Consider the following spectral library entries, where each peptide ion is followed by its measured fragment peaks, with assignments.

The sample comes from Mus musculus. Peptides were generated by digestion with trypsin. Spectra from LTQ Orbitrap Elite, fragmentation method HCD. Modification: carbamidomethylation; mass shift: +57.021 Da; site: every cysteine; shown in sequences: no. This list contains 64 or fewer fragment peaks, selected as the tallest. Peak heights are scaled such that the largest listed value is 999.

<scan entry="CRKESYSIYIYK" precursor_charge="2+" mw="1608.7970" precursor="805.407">
<masses>129.102 130.086 136.075 147.112 173.128 175.118 178.275 178.294 223.107 249.159 277.154 292.165 293.148 300.113 310.176 317.138 423.260 447.199 456.204 480.224 489.745 490.239 494.223 494.731 498.749 503.742 506.222 512.748 515.226 528.734 537.739 546.779 571.276 574.276 580.281 585.273 586.322 594.278 636.825 650.821 653.301 661.307 732.350 732.851 796.385 796.895 797.384 824.374 855.470 893.404 894.390 911.402 970.020 996.488 1024.486 1056.459 1074.459 1159.552 1187.547 1272.634 1300.628 1435.694 1463.695 1481.705</masses>
<heights>307 188 640 476 62 66 45 75 44 203 145 175 44 64 999 79 235 71 93 51 102 82 49 48 339 151 42 314 59 146 169 63 129 66 468 235 111 388 122 131 41 42 58 58 83 110 97 102 43 79 58 120 50 266 307 42 80 322 598 552 393 109 101 49</heights>
<assignment>"y1-H2O" "y1-NH3" "immonium Y" "y1" "" "" "" "" "" "int. IY-CO" "int. IY" "y2-H2O" "y2-NH3" "b2-NH3" "y2" "b2" "y3" "b7-H2O++" "b7++" "" "" "" "" "" "" "b8-H2O++" "" "b8++" "" "" "" "" "" "b4" "" "b9-H2O++" "y4" "b9++" "" "b10++" "" "b5" "b11++" "b11++ iso1" "" "p-NH3++" "" "b6" "" "" "" "b7" "" "a8" "b8" "" "" "a9" "b9" "a10" "b10" "a11" "b11" ""</assignment>
</scan>
Conf.: very high

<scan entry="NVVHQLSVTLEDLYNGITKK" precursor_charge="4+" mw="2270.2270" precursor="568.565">
<masses>129.102 136.076 141.102 143.118 147.113 169.097 178.292 186.124 187.144 201.124 214.119 215.139 237.135 332.201 358.162 365.194 376.256 380.710 412.238 459.208 465.590 468.779 526.292 546.359 565.308 578.305 581.809 590.814 647.357 653.690 654.024 657.341 660.403 681.042 686.713 687.046 690.041 690.374 691.386 697.880 701.372 710.882 719.385 719.738 720.396 723.064 723.398 726.359 744.373 747.413 760.408 767.420 778.420 790.929 823.465 847.472 860.478 902.491 902.990 911.499 912.001 936.551 1051.577 1180.617</masses>
<heights>123 173 111 139 80 99 214 995 325 75 273 165 289 118 101 101 110 64 78 73 86 104 193 130 75 102 138 568 489 250 329 80 245 94 548 761 139 215 111 999 75 75 64 85 96 84 146 93 106 341 143 97 128 273 341 117 81 70 126 222 308 110 209 219</heights>
<assignment>"y1-H2O" "immonium Y" "" "" "y1" "" "" "a2" "int. TL-CO" "int. LS" "b2" "int. TL" "int. VH" "" "int. LED" "int. VHQ" "y3" "b7-H2O++" "y7++" "int. TLED" "y12+++" "y8++" "y9++" "y5" "" "b5" "y10-H2O++" "y10++" "y11++" "y17+++" "y17+++ iso1" "" "y6" "" "y18+++" "y18+++ iso1" "" "" "b6" "y12++" "" "" "" "y19+++" "" "" "" "" "" "y13++" "b7-H2O" "" "b7" "y14++" "y7" "y15++" "" "y16-H2O++" "y16-NH3++" "y16++" "y16++ iso1" "y8" "y9" "y10"</assignment>
</scan>
Conf.: very high

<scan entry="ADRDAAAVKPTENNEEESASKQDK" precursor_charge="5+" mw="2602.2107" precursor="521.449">
<masses>129.102 143.118 147.113 186.124 228.170 251.124 265.122 286.643 300.641 322.162 372.187 382.201 413.977 414.224 437.718 446.722 456.242 458.200 481.752 501.243 502.240 504.234 504.725 510.262 510.510 511.243 512.740 513.239 514.642 517.256 518.246 529.238 548.791 551.634 566.761 575.765 600.275 605.330 606.281 612.292 613.311 624.275 632.787 657.307 661.825 662.980 668.656 668.990 670.335 671.316 676.364 681.307 682.359 718.844 727.358 763.395 770.379 786.337 836.358 844.867 853.378 857.377 892.438 898.475</masses>
<heights>999 99 98 202 91 329 89 666 118 101 116 229 96 109 195 236 122 229 100 123 428 119 145 99 105 570 100 341 100 96 97 652 120 128 304 339 664 204 170 110 206 108 194 134 125 154 112 164 249 443 116 130 116 142 156 235 433 95 236 306 290 205 124 114</heights>
<assignment>"y1-H2O" "" "y1" "" "int. VK" "" "b5++" "" "b6++" "" "y3-H2O" "y7++" "" "" "y8-H2O++" "y8++" "int. KPTE" "b4" "" "a5" "y9-H2O++" "" "" "" "" "y9++" "" "" "" "" "" "b5" "b11++" "" "y10-H2O++" "y10++" "b6" "y5" "" "" "b12++" "y11-NH3++" "y11++" "" "b13-NH3++" "" "y18+++" "y18+++ iso1" "b13++" "b7" "y6" "" "" "b14-NH3++" "b14++" "y7" "b8" "" "" "y15-NH3++" "y15++" "" "y8" "b9"</assignment>
</scan>
Conf.: very high